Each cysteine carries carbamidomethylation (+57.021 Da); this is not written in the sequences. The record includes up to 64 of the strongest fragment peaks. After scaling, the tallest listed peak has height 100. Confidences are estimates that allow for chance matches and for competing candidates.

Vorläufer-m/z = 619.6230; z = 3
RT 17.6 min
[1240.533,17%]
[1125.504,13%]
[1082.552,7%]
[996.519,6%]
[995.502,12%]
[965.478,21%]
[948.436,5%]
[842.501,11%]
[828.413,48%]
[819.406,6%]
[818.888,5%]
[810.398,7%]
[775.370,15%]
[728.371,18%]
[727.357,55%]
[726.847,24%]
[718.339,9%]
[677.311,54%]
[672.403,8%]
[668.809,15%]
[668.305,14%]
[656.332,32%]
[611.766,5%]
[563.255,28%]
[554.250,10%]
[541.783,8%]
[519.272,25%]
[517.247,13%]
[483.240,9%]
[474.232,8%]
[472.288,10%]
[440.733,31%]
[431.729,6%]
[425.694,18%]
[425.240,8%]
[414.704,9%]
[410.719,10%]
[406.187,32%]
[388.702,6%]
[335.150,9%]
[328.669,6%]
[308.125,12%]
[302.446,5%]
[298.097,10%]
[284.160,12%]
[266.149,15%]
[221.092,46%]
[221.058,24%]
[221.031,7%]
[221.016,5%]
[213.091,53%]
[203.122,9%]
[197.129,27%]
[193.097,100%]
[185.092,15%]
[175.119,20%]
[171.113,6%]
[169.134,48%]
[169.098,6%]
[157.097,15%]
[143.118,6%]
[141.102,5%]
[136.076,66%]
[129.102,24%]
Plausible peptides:
1) GYSPVLDCHTAHIACR (confident, 99%)
Calculated mass: 1855.8458 Da
Error: +0.8 ppm
Explained intensity: 68%
Backbone bonds with an ion: 13 of 15
Protein's organism: Saccharomyces cerevisiae
Termini: one end was not made by the enzyme
Order taken from the database: G1-Y2, T10-A11
Fragment matches: y1 175.119; y2 335.150; y3 406.187; y4 519.272; y5 656.332; y5^2+ 328.669; y7 828.413; y8 965.478; y8^2+ 483.240; y9 1125.504; y9^2+ 563.255; y10 1240.533; y11^2+ 677.311; y12^2+ 726.847; y13^2+ 775.370; y13^3+ 517.247; y14^2+ 818.888; b2 221.092; b3 308.125; y7-H2O 810.398; y8-H2O^2+ 474.232; y9-H2O^2+ 554.250; y10-H2O^2+ 611.766; y11-H2O^2+ 668.305; y12-NH3^2+ 718.339; a2 193.097; internal SP-CO 157.097; internal PV-CO 169.134; internal SP 185.092; internal PV 197.129; internal SPV-H2O 266.149; internal SPV 284.160; internal CH 298.097; internal PVLD 425.240; immonium Y 136.076; y11-H2O^2+ iso1 668.809

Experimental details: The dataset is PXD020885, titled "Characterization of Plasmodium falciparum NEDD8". In terms of species, the sample is from Saccharomyces cerevisiae. Recorded for this sample: strain: BY4741; material: anti-HA immunoprecipitate of cell lysate; genotype: wild type; treatment: anti-HA immunoprecipitation; medium: YPD; extract: in-gel tryptic digest. Protease used: trypsin. Spectra were acquired by HCD fragmentation; the instrument was Q Exactive HF.